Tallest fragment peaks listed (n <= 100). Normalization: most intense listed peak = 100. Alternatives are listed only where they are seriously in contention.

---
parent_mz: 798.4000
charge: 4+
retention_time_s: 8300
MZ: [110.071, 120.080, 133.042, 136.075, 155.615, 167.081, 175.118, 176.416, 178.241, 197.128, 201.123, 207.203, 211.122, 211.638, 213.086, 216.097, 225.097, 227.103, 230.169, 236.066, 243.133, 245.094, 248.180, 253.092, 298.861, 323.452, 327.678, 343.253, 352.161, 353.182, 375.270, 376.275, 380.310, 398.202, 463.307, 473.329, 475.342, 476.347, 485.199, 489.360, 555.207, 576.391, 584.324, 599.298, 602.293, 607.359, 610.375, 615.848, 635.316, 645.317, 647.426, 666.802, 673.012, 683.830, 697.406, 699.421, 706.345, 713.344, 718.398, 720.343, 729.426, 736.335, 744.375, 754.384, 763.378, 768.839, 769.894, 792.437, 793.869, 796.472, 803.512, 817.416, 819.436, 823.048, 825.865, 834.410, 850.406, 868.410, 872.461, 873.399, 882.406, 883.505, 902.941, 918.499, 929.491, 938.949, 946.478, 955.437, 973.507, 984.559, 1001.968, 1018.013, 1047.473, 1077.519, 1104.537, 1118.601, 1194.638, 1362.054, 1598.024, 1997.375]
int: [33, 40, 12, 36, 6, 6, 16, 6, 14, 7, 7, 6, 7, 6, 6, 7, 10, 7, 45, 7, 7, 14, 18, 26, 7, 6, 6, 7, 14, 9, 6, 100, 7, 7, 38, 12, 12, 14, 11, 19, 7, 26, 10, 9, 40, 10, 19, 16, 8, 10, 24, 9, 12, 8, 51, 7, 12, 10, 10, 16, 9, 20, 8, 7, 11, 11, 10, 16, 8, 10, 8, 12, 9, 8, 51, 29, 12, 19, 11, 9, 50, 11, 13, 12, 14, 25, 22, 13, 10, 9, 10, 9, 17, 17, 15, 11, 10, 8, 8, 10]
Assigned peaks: {"376.275": "y1 +K(tmt)", "463.307": "y2 +S", "610.375": "y3 +F", "697.406": "y4 +S", "796.472": "y5 +V", "883.505": "y6 +S", "984.559": "y7 +T", "768.839": "b11(2+)", "825.865": "b12(2+) +N", "882.406": "b13(2+) +I", "938.949": "b14(2+) +I", "1047.473": "b16(2+) +C(cam)G", "819.436": "y13-17(2+)", "873.399": "b13-18(2+)", "110.071": "Imm-H", "120.080": "Imm-F", "133.042": "Imm-C(cam)", "136.075": "Imm-Y", "230.169": "tag ion"}
Best candidate: (tmt)-ADQELM(ox)TYSHDNIIC(cam)GITSVSFSK(tmt)
How sure: 0.99
Chemical formula: C132[13C]8H222N32[15N]2O46S2; Calculated monoisotopic mass: 3189.5728 Da; Matched intensity: 38%; Protein: G protein subunit beta 1 (GNB1, A0ABI8AFA2); Protein's organism: Felis catus; Precursor neutral mass: 3189.571 Da; Stretches of unproven order: A1-D11, C15-G16

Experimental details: The origin of the sample is Felis catus. The sample: material: kidney cortex. Digestion protease: trypsin. The spectra were recorded on Orbitrap Fusion Lumos.